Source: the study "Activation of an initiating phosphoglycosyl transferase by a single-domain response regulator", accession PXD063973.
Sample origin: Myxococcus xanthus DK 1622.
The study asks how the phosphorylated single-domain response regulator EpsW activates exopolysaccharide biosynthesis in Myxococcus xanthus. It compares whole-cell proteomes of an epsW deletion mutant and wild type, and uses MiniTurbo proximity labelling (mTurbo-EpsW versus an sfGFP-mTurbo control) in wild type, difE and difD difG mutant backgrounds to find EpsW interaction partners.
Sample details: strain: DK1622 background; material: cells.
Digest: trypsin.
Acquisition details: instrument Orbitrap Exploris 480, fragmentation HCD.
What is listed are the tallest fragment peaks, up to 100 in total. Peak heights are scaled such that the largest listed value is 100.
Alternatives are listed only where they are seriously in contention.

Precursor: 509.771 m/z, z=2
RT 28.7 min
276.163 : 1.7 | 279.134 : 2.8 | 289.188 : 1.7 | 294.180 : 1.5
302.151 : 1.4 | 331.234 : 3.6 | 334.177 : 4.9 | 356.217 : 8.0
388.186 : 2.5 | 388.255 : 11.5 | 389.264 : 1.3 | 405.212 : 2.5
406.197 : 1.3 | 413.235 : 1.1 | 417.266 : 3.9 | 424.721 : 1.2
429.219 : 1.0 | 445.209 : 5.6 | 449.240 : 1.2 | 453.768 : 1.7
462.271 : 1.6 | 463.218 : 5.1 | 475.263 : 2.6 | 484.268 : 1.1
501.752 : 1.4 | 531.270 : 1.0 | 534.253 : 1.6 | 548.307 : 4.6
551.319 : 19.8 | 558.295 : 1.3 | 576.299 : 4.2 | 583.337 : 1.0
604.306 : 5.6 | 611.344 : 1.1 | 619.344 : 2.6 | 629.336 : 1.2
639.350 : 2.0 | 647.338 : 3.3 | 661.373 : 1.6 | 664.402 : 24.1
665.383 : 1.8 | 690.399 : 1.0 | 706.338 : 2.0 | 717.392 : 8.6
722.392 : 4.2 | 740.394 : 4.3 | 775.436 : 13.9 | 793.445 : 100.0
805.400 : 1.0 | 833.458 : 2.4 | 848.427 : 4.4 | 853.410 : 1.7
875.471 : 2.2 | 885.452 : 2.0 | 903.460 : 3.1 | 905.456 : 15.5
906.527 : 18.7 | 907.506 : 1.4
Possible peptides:
  LGMLEWAAK: 90%
Mods: none
Explained intensity: 12%
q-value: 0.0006
Protein: DNA primase (dnaG, P50070)
Position in protein: 171-179
Taxon: Myxococcus xanthus
Neutral mass: 1017.527 Da
Order not shown by the fragments: A7-K9
Fragment ions:
m/z 289.188: y3
m/z 475.263: y4
m/z 604.306: y5
m/z 717.392: y6
m/z 848.427: y7
m/z 424.721: y7++
m/z 905.456: y8
m/z 302.151: b3
Probably co-isolated: LIELYGLAK [z=2] - y3 331.234, b3 356.217, y4 388.255, y5 551.319, y6 664.402, y7 793.445, y8 906.527